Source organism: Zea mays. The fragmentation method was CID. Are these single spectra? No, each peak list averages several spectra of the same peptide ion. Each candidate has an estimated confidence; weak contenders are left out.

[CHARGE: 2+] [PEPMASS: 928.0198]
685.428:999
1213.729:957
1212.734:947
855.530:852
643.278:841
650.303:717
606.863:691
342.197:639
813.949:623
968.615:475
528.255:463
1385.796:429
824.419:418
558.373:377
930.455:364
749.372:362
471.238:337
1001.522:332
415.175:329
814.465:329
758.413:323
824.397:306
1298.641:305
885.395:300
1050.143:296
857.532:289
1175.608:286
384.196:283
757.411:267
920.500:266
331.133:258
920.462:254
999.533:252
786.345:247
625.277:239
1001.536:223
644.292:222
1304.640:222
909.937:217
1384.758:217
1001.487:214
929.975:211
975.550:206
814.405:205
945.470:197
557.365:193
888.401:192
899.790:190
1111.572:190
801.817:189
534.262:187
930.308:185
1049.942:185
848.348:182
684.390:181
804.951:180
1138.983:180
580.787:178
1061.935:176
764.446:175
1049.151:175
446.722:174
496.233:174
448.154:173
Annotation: 557.365 (y5); 685.428 (y6 +Q); 855.530 (y7 +K(ac)); 968.615 (y8 +L); 1212.734 (y10 +PF); 606.863 (y10 2+); 1384.758 (y12 +GD); 757.411 (y13 2+ +E); 813.949 (y14 2+ +L); 342.197 (b3 +DIL); 471.238 (b4 +E); 528.255 (b5 +G); 643.278 (b6 +D); 1298.641 (b11); 684.390 (y12-NH3 2+); 804.951 (y14-H2O 2+); 625.277 (b6-H2O); 415.175 (internal LEGD); 644.292 (b6 isotope); 1213.729 (y10 isotope)
Leading candidate: DILEGDPFLK(ac)QGLVLR (0.99)
Molecular formula: C85H139N21O25
Explained intensity: 47%
Cleavages seen: 9 of 15
Residues whose order the peaks leave open: D1-I2, P7-F8, G12-R16